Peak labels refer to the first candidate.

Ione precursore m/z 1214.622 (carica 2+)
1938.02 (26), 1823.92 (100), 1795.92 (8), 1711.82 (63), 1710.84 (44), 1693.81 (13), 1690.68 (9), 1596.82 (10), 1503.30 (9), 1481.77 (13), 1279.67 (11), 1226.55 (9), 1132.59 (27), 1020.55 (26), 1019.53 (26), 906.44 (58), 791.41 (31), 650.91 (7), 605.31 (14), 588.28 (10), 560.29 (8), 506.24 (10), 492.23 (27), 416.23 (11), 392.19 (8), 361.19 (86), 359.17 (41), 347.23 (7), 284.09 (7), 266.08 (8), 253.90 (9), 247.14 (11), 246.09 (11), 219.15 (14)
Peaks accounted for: y3 +SLK (347.23), y7 (791.41), y8 +D (906.44), y9 +L (1019.53), y11 +FL (1279.67), y13 +TT (1481.77), y15 +ND (1710.84), y16 +I (1823.92), b2 +FV (247.14), b3 +N (361.19), b4 +M (492.23), b5 +L (605.31), y15-NH3 (1693.81), b5-NH3 (588.28), a2 (219.15), internal-NM (246.09), internal-NML (359.17)
Matches:
1) FVNMLINDTTFLLDESLDSLK (confident, 99%)
Molecular formula: C109H174N24O36S; Theoretical neutral mass: 2427.2243 Da; From protein: U-box domain-containing protein (NEMVEDRAFT_v1g166242, A7S487); Residues: 499-519; Precursor neutral mass: 2427.229 Da

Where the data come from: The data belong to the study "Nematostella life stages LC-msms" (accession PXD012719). Sample from Nematostella vectensis. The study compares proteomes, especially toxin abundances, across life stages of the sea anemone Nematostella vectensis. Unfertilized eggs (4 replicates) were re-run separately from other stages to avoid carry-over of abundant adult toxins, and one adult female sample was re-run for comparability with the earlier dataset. Protease used: trypsin. The instrument was Q Exactive. Charge deconvolution was applied to those fragments whose charge was readable.